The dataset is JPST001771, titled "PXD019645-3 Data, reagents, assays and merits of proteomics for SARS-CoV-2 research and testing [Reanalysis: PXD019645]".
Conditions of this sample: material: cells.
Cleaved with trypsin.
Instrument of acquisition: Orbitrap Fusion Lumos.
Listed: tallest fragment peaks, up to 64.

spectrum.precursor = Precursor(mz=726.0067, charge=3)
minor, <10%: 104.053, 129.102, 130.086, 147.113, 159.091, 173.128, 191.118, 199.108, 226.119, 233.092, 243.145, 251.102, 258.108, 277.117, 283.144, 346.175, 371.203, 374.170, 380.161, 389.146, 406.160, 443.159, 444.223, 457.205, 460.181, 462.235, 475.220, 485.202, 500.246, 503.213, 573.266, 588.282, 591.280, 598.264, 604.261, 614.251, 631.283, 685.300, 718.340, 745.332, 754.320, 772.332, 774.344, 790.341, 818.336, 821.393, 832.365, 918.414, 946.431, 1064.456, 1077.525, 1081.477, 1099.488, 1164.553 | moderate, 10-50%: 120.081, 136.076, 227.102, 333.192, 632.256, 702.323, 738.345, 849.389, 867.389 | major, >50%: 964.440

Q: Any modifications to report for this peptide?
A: No, nothing to report.

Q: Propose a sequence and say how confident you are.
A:
- NKQEMAFYSLPEFEEWK: 99%

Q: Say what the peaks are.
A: 104.053 imm M; 120.081 imm F; 129.102 y1-18; 130.086 y1-17; 136.076 imm Y; 147.113 y1; 159.091 imm W; 199.108 int. PE-28; 226.119 b2-17; 227.102 int. PE; 233.092 int. YS-18; 243.145 b2; 251.102 int. YS; 258.108 int. QE; 277.117 int. EF; 333.192 y2; 371.203 b3; 374.170 int. PEF; 389.146 int. QEM; 406.160 int. EFE; 444.223 y3-18; 462.235 y3; 500.246 b4; 503.213 int. PEFE; 573.266 y4-18; 591.280 y4; 631.283 b5; 632.256 int. PEFEE; 685.300 b6-17; 702.323 b6; 738.345 y5; 818.336 int. PEFEEW; 821.393 a7; 832.365 b7-17; 849.389 b7; 867.389 y6; 946.431 y7-18; 964.440 y7; 1077.525 y8; 1081.477 b9-18; 1099.488 b9; 1164.553 y9

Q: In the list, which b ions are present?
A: b2, b3, b4, b5, b6, b7 and b9.

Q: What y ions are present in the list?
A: y1, y2, y3, y4, y5, y6, y7, y8 and y9.

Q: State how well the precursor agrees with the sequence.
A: Error in ppm: 0.0 (calculated m/z 726.0067).